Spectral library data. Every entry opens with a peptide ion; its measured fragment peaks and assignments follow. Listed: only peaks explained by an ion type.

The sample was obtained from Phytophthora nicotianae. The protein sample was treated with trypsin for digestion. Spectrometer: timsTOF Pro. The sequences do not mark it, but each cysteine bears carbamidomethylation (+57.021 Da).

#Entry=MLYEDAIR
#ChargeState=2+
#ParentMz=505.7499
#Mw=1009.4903
m/z	intensity	annotation
245.130	0.013	b2
359.234	0.014	y3
408.192	0.022	b3
457.241	0.016	y4-NH3
474.268	0.118	y4
603.310	0.229	y5
766.374	1.000	y6
879.454	0.355	y7
Match probability: 99%